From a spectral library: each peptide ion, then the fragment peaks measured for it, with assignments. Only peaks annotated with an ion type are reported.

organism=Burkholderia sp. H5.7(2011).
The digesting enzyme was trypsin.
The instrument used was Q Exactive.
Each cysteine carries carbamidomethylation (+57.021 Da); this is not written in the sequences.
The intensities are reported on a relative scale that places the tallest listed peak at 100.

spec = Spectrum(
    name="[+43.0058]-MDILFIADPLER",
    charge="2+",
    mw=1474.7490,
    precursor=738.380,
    mass=[102.0554, 104.0532, 120.0807, 175.0531, 175.1192, 201.1224, 229.1180, 290.0782, 375.1697, 403.1623, 514.2967, 516.2465, 629.3242, 700.3627, 813.4405, 960.5131],
    height=[4, 5, 20, 22, 21, 5, 4, 41, 28, 58, 100, 21, 7, 19, 19, 30],
    annotation=["imm. E", "imm. M", "imm. F", "b1", "y1", "int. DI-CO", "int. DI", "b2", "a3", "b3", "y4", "b4", "y5", "y6", "y7", "y8"]
)
ID confidence: 90%

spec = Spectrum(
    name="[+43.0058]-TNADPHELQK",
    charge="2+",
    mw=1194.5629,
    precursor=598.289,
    mass=[84.0816, 86.0971, 87.0560, 101.0714, 129.1027, 130.0867, 145.0611, 147.1130, 186.0880, 235.1190, 241.0932, 259.1043, 301.1159, 364.1610, 376.2088, 388.2555, 469.2444, 477.2476, 517.2983, 526.2616, 605.3054, 654.3577, 751.4113, 866.4390, 937.4824],
    height=[25, 14, 12, 8, 33, 13, 12, 20, 12, 13, 24, 12, 10, 11, 28, 10, 9, 10, 14, 7, 15, 16, 100, 13, 10],
    annotation=["imm. K-NH3", "imm. L/I", "imm. N", "imm. Q", "y1-H2O", "y1-NH3", "b1", "y1", "int. NA", "int. PH", "b2-H2O", "b2", "int. NAD", "int. PHE", "y6^2", "y3", "y8^2", "int. PHEL", "y4", "y9^2", "int. PHELQ", "y5", "y6", "y7", "y8"]
)
ID confidence: 90%